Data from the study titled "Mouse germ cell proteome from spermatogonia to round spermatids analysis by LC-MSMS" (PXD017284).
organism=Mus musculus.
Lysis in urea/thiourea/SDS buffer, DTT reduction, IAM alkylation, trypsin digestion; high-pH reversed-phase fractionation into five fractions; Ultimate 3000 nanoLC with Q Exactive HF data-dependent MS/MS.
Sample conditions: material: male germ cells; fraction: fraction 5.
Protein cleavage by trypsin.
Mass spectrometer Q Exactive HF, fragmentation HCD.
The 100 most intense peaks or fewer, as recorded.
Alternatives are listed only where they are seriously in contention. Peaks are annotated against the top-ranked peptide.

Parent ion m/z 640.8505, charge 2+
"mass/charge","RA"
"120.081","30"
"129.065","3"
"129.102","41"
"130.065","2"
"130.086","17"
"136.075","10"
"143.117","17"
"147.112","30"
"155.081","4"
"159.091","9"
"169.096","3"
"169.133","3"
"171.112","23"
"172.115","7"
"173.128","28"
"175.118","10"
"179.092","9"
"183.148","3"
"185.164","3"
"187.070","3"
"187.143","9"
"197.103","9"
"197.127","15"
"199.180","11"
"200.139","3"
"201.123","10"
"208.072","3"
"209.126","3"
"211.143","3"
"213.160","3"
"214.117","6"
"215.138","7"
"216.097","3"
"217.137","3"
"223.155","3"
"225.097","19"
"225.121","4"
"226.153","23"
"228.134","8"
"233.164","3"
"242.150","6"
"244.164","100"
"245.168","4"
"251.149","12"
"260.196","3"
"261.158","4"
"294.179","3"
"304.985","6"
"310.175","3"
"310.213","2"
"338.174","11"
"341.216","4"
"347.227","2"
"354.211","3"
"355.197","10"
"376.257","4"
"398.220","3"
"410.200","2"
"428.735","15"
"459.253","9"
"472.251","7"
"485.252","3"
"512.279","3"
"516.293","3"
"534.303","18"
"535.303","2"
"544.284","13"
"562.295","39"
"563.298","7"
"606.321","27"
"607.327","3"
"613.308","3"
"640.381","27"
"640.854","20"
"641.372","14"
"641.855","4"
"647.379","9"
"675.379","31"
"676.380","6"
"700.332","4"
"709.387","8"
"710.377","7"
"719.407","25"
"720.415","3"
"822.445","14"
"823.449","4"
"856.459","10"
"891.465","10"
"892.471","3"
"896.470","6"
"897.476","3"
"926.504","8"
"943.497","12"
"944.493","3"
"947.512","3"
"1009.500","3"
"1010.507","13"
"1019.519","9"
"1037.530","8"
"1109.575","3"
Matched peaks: 244.164: y2, 129.102: y1-H2O, 562.295: b5, 675.379: b6, 147.112: y1, 120.081: F immonium, 173.128: int IS-CO, 606.321: y5, 719.407: y6, 226.153: y2-H2O, 640.854: prec++, 225.097: int SH, 534.303: a5, 130.086: y1-NH3, 428.735: y7++, 197.127: a2, 822.445: b7, 544.284: b5-H2O, 943.497: y8, 251.149: int HL, 856.459: y7, 201.123: int IS, 891.465: b8-H2O, 355.197: y3-NH3, 197.103: int SH-CO, 647.379: a6, 1019.519: b9-H2O, 459.253: y4, 1037.530: b9, 472.251: y8++, 563.298: b5 M+1, 676.380: b6 M+1, 225.121: b2, 261.158: int LF, 245.168: y2 M+1, 823.449: b7 M+1, 354.211: y3-H2O, 233.164: int LF-CO, 720.415: y6 M+1, 607.327: y5 M+1, 485.252: int SHLF, 216.097: int SQ, 223.155: int HL-CO, 944.493: y8 M+1, 892.471: b8-H2O M+1, 535.303: a5 M+1, 310.213: a3
Possible sequences: {"[Gln->pyro-Glu]-QIISHLFSQPK": "99%"}
Elemental formula: C60H93N15O16
Precursor error: -4.7 ppm
Explained intensity: 68%
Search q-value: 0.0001
From protein: Nuclear pore complex protein Nup160 (Nup160, Q9Z0W3)
Protein's organism: Mus musculus
Measured neutral mass: 1279.686 Da